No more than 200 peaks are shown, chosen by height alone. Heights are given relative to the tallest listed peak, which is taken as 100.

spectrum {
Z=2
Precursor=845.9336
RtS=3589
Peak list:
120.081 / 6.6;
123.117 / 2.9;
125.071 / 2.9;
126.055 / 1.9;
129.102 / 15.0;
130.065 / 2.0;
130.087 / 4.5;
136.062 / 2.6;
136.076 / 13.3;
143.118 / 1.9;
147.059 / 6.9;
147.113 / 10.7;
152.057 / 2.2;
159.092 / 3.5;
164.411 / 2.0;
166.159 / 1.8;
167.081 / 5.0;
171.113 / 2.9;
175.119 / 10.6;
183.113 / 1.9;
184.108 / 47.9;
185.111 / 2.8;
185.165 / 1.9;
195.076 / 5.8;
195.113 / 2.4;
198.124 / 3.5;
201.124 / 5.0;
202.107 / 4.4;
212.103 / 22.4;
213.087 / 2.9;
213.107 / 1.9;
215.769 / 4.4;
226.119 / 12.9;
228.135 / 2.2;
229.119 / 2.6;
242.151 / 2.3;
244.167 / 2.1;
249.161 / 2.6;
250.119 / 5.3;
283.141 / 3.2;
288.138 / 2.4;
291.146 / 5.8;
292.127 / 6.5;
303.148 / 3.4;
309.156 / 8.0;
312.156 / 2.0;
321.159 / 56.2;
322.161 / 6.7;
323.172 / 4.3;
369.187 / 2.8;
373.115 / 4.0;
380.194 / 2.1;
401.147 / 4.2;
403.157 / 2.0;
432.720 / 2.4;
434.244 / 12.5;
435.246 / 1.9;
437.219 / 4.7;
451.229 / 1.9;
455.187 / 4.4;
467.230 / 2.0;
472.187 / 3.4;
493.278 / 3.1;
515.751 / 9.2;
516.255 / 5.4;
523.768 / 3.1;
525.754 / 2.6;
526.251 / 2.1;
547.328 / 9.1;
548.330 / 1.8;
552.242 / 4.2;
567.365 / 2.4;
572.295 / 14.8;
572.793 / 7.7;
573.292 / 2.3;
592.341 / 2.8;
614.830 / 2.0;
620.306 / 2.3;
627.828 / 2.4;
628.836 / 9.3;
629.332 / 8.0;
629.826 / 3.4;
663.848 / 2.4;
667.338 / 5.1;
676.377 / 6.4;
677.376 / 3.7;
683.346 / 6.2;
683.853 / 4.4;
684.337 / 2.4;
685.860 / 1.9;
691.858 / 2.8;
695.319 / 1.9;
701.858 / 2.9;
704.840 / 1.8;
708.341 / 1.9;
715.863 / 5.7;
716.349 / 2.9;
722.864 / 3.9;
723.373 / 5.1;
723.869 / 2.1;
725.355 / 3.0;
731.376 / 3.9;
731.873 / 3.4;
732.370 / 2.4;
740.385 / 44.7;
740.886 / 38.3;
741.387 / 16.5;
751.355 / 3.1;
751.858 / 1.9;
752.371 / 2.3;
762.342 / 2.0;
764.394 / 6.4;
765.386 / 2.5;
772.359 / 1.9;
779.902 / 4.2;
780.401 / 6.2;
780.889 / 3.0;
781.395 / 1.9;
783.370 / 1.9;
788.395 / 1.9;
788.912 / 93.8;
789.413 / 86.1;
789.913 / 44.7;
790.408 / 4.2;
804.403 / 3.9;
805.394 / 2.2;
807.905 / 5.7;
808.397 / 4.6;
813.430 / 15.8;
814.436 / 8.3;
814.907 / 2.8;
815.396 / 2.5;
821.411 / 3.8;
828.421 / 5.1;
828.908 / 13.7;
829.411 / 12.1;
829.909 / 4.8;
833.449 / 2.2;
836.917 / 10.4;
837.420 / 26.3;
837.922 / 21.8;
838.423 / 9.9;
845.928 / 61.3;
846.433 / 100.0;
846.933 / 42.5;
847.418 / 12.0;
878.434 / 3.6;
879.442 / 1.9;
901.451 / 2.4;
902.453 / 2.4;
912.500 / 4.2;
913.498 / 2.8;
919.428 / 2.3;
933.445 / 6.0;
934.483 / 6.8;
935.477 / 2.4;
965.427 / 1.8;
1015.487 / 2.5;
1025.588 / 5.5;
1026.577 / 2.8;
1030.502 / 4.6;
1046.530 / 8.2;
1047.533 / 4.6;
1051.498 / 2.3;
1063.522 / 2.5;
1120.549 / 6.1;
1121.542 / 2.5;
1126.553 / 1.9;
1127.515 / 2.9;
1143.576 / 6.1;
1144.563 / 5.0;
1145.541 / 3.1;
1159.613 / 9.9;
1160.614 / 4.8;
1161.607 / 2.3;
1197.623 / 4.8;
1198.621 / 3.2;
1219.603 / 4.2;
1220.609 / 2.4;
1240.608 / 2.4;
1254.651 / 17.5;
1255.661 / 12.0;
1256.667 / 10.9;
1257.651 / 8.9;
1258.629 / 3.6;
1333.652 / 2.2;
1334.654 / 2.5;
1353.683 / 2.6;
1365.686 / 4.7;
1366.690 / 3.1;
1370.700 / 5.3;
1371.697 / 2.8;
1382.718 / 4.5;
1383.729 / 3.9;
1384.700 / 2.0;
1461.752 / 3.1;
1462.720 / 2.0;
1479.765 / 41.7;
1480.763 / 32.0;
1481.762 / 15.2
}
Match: NPPQGGDLVHELIC[Propionamide]K [0.90]
Modifications: propionamide on C14 | Molecular formula: C73H119N21O23S | Precursor error: +1.1 ppm | Matched intensity: 71% | Bonds covered: 13 of 14 | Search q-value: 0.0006 | Source protein: Uncharacterized protein (Esi_0016_0019, D7FLH0) | Measured neutral mass: 1689.853 Da
Marked peaks: 846.433 (p²⁺ isotope) | 788.912 (y14²⁺) | 789.413 (y14²⁺ isotope) | 845.928 (p²⁺) | 321.159 (y2) | 184.108 (a2) | 789.913 (y14²⁺ 2nd isotope) | 740.385 (y13²⁺) | 846.933 (p²⁺ 2nd isotope) | 1479.765 (y13) | 740.886 (y13²⁺ isotope) | 1480.763 (y13 isotope) | 837.420 (p-NH3²⁺) | 212.103 (b2) | 837.922 (p-NH3²⁺ isotope) | 1254.651 (y11) | 741.387 (y13²⁺ 2nd isotope) | 813.430 (y6) | 1481.762 (y13 2nd isotope) | 129.102 (y1-H2O) | 226.119 (internal-PQ) | 434.244 (y3) | 1255.661 (y11 isotope) | 1256.667 (y11 2nd isotope) | 147.113 (y1) | 838.423 (p-NH3²⁺ 2nd isotope) | 547.328 (y4) | 814.436 (y6 isotope) | 309.156 (b3) | 322.161 (y2 isotope) | 292.127 (b3-NH3) | 676.377 (y5) | 683.346 (y12-NH3²⁺) | 780.401 (y14-NH3²⁺) | 195.076 (b2-NH3) | 291.146 (b3-H2O) | 1025.588 (y8) | 1370.700 (b13) | 201.124 (internal-DL-CO) | 1197.623 (y10) | 1365.686 (y12-NH3) | 437.219 (b4) | 1382.718 (y12) | 130.087 (y1-NH3) | 455.187 (internal-PQGGD) | 683.853 (y12-NH3²⁺ isotope) | 323.172 (internal-PPQ) | 552.242 (internal-PPQGGD) | 912.500 (y7) | 779.902 (y14-H2O²⁺) | 790.408 (y14²⁺ 3rd isotope) | 731.376 (y13-H2O²⁺) | 1383.729 (y12 isotope) | 677.376 (y5 isotope) | 878.434 (b9) | 198.124 (internal-PQ-CO) | 303.148 (y2-H2O) | 731.873 (y13-H2O²⁺ isotope) | 283.141 (internal-PQG) | 1198.621 (y10 isotope) | 493.278 (internal-HELI) | 1366.690 (y12-NH3 isotope) | 1461.752 (y13-H2O) | 1127.515 (b11-NH3) | 691.858 (y12²⁺) | 1371.697 (b13 isotope) | 185.111 (a2 isotope) | 913.498 (y7 isotope) | 1353.683 (b13-NH3) | 229.119 (internal-DL) | 1015.487 (b10) | 288.138 (internal-IC[Propionamide]) | 195.113 (internal-PP) | 1240.608 (b12-NH3) | 732.370 (y13-H2O²⁺ 2nd isotope) | 627.828 (y11²⁺) | 620.306 (b12-H2O²⁺) | 380.194 (internal-HEL) | 762.342 (b8-NH3) | 213.107 (b2 isotope) | 879.442 (b9 isotope) | 435.246 (y3 isotope) | 685.860 (b13²⁺) | 548.330 (y4 isotope)

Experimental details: In terms of species, the sample is from Ectocarpus siliculosus. Recorded for this sample: strain: Ec32; material: histones from isolated nuclei; extract: acid-extracted histones, SDS-PAGE gel band, protease digest. Digestion: trypsin. Fragment spectra were generated by HCD and measured on Q Exactive HF-X.